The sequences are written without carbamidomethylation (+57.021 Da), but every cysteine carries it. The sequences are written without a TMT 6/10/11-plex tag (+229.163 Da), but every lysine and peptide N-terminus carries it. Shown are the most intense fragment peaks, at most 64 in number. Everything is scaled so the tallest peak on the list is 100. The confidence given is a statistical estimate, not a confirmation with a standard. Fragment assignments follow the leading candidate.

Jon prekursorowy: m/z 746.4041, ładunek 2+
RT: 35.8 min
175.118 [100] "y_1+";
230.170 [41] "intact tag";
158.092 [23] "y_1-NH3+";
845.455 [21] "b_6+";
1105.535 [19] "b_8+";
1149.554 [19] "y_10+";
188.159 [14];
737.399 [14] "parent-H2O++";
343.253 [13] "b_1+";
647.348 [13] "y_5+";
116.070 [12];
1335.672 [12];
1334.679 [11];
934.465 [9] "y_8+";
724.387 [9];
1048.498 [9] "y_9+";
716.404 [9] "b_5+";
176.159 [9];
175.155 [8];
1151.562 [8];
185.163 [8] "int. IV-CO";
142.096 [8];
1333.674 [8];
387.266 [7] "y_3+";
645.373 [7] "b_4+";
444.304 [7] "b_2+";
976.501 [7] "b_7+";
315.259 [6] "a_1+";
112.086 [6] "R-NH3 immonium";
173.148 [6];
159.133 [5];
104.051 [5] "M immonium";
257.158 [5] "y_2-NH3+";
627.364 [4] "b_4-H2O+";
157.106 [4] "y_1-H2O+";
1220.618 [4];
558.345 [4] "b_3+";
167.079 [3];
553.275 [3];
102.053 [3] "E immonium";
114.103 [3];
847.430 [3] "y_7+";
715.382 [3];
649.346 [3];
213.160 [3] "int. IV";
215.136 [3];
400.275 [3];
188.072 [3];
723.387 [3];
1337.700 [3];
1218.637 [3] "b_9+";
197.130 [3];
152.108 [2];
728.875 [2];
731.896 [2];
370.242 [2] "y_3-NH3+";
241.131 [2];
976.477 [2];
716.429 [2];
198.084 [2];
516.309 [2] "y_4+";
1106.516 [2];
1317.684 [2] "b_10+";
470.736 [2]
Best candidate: LTNSAEMEIVR [firm, 99%]
Modifications: only the fixed ones | Chemical formula: C60[13C]4H111N16[15N]O21S | Calculated mass: 1490.7966 Da | Mass error: -2.0 ppm | Backbone bonds with an ion: 10 of 10

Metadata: Sample details: organism: Haematococcus pluvialis; material: extracellular vesicles from culture medium; treatment: high light (350 µmol/m2/s) and sodium acetate (45 mM) stress; extract: exosome protein extraction kit, tryptic peptides; method: TMT labelling, HPLC fractionation, LC-MS/MS. Digest: trypsin.